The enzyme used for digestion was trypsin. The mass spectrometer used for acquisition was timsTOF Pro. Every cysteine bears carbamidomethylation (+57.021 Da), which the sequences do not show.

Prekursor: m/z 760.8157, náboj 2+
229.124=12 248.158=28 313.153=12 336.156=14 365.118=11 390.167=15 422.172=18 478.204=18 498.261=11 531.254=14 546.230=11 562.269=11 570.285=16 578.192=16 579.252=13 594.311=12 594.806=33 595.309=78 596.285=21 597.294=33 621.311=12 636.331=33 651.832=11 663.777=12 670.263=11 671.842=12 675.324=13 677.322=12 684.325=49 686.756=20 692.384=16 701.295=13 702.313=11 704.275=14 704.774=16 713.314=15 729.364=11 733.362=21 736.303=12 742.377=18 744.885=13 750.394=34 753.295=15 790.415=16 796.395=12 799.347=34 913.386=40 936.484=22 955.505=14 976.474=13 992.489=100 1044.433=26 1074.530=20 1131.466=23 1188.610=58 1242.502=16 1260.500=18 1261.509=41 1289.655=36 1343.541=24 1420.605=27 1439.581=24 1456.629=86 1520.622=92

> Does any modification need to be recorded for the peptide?
Yes, report oxidation on M2.

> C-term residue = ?
That is lysine (K).

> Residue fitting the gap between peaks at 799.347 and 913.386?
The residue matching the gap of 114.039 is asparagine (N), residue mass 114.043.

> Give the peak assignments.
y2 248.16, b3 390.17, y5 597.29, y6 684.33, y12 2+ 704.28, y12 2+ isotope 704.77, y7 799.35, y8 913.39, y9 1044.43, y10 1131.47, y11-H2O 1242.50, y11 1260.50, y12-CH4SO 1343.54, prec 1520.62

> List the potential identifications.
LM(ox)ESMNDSFDSTK
Match confidence: confident, 99%
Close rivals: -

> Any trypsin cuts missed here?
None were missed.

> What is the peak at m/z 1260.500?
The identity of the m/z 1260.500 peak is y11: the last 11 residues (ESMNDSFDSTK), charge 1+.

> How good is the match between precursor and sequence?
By calculation the m/z is 760.8158, which means an error of -0.1 ppm.